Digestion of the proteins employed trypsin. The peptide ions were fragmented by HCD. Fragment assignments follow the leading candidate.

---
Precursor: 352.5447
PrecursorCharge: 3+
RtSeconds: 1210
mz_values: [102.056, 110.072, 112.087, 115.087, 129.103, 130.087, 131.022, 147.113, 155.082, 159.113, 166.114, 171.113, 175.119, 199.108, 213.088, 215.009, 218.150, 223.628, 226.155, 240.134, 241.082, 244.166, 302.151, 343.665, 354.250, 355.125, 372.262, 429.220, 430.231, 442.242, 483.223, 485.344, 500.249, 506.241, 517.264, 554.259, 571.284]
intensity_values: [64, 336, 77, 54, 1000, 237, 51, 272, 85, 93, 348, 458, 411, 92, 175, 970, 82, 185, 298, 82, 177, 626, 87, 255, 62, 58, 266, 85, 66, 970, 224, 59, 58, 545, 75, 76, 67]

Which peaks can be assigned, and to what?
y1 +K at 147.113, y2 +P at 244.166, y3 +K at 372.262, y4 +L at 485.344, b4 at 500.249, b5 +A at 571.284, y1-H2O at 129.103, y1-NH3 at 130.087, y2-H2O at 226.155, y3-H2O at 354.250, b2-NH3 at 240.134, b4-NH3 at 483.223, b5-NH3 at 554.259, Imm-E at 102.056

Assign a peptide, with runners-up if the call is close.
#1 KQENALKPK: 99%

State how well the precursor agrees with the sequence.
We calculate m/z 352.5451, so the error is -1.2 ppm.